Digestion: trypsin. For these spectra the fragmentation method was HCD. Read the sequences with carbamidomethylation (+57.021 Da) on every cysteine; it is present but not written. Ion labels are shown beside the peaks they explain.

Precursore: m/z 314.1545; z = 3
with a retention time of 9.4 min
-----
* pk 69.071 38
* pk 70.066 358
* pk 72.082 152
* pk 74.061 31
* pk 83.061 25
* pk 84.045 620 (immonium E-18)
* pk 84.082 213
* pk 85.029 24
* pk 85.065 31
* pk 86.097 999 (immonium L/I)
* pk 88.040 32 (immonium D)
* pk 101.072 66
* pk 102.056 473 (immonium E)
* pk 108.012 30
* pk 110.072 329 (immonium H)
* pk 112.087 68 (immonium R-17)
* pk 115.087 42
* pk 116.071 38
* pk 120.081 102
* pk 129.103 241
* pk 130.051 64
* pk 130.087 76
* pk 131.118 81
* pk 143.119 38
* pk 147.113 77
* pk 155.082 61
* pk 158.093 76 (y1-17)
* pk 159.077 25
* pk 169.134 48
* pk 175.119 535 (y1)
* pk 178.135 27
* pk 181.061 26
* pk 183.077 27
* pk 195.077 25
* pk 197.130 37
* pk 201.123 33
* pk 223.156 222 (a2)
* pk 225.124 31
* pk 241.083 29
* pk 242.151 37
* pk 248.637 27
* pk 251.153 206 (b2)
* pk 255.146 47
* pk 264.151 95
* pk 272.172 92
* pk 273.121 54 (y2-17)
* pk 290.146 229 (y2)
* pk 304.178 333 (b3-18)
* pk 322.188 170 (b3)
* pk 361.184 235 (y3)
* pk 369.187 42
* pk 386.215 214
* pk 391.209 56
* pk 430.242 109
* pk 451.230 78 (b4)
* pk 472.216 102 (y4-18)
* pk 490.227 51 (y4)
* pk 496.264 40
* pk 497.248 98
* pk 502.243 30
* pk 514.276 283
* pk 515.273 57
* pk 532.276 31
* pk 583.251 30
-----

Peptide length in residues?
The peptide is 8 residues long.

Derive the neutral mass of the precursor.
By the relation M = (m/z − 1.00728) × 3, M is 939.442 Da.

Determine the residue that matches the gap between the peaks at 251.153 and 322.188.
A difference of 71.035 is observed; it matches alanine (A), residue mass 71.037.

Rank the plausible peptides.
HIAEEADR 99%

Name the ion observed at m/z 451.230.
mz=451.230; ion=b4; description=the first 4 residues (HIAE), charge 1+

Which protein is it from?
Tropomyosin alpha-3 chain (TPM3, P06753), residues 154 to 161 (other genes whose proteins hold it: 1).

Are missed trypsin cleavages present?
None.